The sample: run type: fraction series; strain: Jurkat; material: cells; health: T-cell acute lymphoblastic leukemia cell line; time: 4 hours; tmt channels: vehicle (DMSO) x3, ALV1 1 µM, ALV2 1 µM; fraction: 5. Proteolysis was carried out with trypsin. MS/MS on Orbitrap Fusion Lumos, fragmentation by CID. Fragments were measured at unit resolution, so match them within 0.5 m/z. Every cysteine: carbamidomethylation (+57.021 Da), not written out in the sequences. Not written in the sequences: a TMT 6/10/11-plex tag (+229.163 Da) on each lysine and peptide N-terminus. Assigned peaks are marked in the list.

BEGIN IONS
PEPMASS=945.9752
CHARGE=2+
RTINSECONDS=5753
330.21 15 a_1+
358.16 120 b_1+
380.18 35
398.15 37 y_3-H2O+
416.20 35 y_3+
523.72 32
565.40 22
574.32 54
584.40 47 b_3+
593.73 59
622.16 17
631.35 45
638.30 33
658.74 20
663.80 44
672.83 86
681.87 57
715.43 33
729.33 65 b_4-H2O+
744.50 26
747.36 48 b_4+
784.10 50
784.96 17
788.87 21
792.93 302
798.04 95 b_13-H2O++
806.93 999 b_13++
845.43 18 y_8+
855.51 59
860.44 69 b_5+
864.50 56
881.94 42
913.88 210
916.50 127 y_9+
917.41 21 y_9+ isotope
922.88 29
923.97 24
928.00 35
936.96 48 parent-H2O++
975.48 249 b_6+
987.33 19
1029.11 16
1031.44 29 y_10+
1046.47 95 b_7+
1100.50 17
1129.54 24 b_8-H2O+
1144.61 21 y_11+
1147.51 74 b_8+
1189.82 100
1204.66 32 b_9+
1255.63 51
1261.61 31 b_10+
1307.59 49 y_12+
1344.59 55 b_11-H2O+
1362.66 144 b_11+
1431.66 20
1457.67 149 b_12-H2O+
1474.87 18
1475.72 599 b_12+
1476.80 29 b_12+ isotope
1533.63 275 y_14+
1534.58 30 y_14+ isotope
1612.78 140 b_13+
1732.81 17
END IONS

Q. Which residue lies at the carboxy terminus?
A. Y = tyrosine.

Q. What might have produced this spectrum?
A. QPEYLDATGGTLHPY, 0.99

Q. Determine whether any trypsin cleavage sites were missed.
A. None present.

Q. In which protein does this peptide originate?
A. Chromodomain-helicase-DNA-binding protein 4 (CHD4, Q14839), residues 715 to 729.